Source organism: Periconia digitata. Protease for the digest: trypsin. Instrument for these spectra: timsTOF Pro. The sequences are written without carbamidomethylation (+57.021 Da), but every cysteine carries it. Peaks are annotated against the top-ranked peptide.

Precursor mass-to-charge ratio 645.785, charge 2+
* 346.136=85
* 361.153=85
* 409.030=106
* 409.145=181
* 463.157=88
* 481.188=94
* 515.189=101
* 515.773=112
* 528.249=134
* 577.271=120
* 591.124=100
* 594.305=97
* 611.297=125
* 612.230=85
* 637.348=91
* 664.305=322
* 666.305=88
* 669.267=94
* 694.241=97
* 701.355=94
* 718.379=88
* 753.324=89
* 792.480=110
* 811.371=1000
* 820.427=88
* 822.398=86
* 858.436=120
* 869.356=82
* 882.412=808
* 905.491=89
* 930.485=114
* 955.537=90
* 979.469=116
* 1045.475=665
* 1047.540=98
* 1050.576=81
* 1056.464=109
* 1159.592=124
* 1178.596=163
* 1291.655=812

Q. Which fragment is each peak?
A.
y5 577.271
y6 +S 664.305
y7 +F 811.371
y8 +A 882.412
y9 +Y 1045.475
b4-NH3 463.157

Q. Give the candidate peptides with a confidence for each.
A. MNYAFSEAAMR
Conf.: 0.99
Not ruled out: none